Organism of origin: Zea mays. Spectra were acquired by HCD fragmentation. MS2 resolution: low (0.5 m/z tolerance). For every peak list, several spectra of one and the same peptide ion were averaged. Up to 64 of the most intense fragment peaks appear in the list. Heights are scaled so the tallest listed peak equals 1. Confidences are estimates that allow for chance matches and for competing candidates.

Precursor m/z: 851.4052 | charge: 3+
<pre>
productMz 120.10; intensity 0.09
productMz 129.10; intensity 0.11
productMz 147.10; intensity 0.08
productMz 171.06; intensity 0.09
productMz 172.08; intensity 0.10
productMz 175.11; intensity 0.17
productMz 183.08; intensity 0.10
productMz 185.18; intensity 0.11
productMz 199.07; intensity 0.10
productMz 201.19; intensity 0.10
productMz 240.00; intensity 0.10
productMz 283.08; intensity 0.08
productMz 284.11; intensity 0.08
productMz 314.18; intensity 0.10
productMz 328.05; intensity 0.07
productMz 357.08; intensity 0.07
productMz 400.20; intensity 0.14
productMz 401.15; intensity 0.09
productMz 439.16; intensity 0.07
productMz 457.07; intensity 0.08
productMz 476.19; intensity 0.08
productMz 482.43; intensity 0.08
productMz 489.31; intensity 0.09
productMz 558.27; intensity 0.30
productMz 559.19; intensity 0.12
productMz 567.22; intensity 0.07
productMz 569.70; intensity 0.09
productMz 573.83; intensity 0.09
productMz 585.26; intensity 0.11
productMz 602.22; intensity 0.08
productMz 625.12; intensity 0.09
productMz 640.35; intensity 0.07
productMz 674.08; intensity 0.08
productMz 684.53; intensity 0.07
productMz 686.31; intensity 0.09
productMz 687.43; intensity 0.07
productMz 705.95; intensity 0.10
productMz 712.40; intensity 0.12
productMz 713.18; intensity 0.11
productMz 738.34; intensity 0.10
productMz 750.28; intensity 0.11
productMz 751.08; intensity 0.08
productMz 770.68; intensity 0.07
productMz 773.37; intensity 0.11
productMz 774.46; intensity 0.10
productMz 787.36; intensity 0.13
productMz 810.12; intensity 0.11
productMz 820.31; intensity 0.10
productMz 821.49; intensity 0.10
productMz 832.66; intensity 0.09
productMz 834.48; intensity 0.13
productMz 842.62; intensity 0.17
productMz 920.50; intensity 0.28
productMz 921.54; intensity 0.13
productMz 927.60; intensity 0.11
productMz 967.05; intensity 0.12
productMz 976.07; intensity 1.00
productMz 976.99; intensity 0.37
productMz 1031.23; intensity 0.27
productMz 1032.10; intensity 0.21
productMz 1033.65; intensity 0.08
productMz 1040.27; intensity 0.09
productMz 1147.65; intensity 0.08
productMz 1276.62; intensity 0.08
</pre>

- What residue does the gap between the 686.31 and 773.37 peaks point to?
  Peak-to-peak difference 87.06; matches serine (S), residue mass 87.03.

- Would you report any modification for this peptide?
  No, none.

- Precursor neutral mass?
  Take the m/z, subtract 1.00728, multiply what remains by 3, and you get 2551.194 Da.

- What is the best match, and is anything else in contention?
  GNSSQQPSVEDFENIFSKPQSAR
ID confidence: 0.99

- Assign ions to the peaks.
  120.10 (immonium F), 172.08 (b2), 175.11 (y1), 328.05 (b4-H2O), 457.07 (b5-NH3), 558.27 (y5), 559.19 (y5 13C), 585.26 (b6-NH3), 602.22 (b6), 686.31 (y6), 712.40 (y12 2+), 773.37 (y7), 832.66 (y22 3+), 834.48 (y14 2+), 920.50 (y8), 921.54 (y8 13C), 927.60 (y16 2+), 967.05 (y17-H2O 2+), 976.07 (y17 2+), 1031.23 (y18-H2O 2+), 1033.65 (y9), 1040.27 (y18 2+)

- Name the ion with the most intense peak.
  The m/z 976.07 peak is y17 2+, meaning the last 17 residues (PSVEDFENIFSKPQSAR), charge 2+.

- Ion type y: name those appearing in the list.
  y1, y5, y6, y7, y8, y9, y12, y14, y16, y17, y18 and y22.